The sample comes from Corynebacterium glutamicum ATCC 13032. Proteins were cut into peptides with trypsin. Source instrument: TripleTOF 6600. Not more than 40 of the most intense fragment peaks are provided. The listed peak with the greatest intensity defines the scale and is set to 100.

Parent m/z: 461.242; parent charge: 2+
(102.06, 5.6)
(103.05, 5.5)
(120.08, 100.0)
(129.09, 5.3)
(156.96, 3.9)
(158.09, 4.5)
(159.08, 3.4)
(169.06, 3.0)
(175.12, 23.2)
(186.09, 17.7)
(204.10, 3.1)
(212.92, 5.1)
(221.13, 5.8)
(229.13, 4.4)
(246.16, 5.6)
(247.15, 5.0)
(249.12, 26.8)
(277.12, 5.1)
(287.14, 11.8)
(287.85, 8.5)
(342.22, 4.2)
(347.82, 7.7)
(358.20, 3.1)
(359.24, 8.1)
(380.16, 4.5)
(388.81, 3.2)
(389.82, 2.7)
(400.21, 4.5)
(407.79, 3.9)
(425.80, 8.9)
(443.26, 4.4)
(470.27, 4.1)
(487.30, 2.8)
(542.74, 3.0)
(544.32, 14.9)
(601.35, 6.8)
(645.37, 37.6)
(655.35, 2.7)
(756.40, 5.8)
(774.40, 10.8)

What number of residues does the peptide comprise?
It has 8 residues.

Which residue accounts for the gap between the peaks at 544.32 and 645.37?
Spacing 101.05 -> threonine (T), residue mass 101.05.

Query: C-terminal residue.
R, arginine.

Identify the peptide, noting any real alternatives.
FETGQLAR 99%

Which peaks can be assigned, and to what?
imm F = 120.08 | y1-NH3 = 158.09 | y1 = 175.12 | y2-NH3 = 229.13 | y2 = 246.16 | a2 = 249.12 | b2 = 277.12 | int(TGQ) = 287.14 | y3-NH3 = 342.22 | y3 = 359.24 | y4-NH3 = 470.27 | y4 = 487.30 | y5 = 544.32 | y6 = 645.37 | y7-H2O = 756.40 | y7 = 774.40

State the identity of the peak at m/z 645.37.
At m/z 645.37 the ion is y6, which denotes the last 6 residues (TGQLAR), charge 1+.

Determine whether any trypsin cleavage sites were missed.
There are none.

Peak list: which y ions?
y1, y2, y3, y4, y5, y6 and y7.

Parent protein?
Polyribonucleotide nucleotidyltransferase (pnp, Q8NP50), residues 33 to 40.